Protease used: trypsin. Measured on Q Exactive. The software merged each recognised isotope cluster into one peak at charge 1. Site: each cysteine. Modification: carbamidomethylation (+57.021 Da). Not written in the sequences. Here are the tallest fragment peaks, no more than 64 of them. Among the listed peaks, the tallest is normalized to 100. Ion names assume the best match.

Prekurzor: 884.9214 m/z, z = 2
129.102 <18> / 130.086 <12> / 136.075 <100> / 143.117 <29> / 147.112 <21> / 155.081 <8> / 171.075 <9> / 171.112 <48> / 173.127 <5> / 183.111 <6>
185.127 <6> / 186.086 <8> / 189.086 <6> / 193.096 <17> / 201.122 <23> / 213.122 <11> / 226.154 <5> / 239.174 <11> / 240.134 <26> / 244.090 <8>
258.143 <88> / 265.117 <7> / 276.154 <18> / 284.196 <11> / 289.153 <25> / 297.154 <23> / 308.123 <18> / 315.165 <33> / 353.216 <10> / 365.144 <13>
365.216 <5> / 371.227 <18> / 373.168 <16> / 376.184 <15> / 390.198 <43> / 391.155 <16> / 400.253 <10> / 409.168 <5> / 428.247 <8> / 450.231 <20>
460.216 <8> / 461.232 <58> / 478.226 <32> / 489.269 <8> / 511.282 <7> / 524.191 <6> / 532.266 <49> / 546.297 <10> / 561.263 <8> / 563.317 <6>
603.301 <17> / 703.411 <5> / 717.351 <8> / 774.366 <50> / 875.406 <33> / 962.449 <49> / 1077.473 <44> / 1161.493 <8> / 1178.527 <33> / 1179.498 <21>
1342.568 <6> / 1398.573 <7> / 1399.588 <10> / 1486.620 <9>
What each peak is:
147.11 → y1 +K
276.15 → y2 +E
390.20 → y3 +N
461.23 → y4 +A
532.27 → y5 +A
603.30 → y6 +A
717.35 → y7 +N
774.37 → y8 +G
875.41 → y9 +T
962.45 → y10 +S
1077.47 → y11 +D
1178.53 → y12 +T
171.11 → b2 +IG
284.20 → b3 +I
371.23 → b4 +S
428.25 → b5 +G
129.10 → y1-18
130.09 → y1-17
258.14 → y2-18
373.17 → y3-17
1161.49 → y12-17
353.22 → b4-18
143.12 → a2
400.25 → a5
171.08 → internal-ST-18
173.13 → internal-IS-28
183.11 → internal-IS-18
186.09 → internal-NA
189.09 → internal-ST
201.12 → internal-IS
244.09 → internal-NE
265.12 → internal-YT
308.12 → internal-SGY
315.17 → internal-GISG
409.17 → internal-SGYT
136.08 → Y immonium
Top hit: IGISGYTDSTGNAAANEK
Certainty: confident
Elemental formula: C73H117N21O30
Monoisotopic mass: 1767.8275 Da
Intensity explained: 73%
Residues whose order the peaks leave open: I1-G2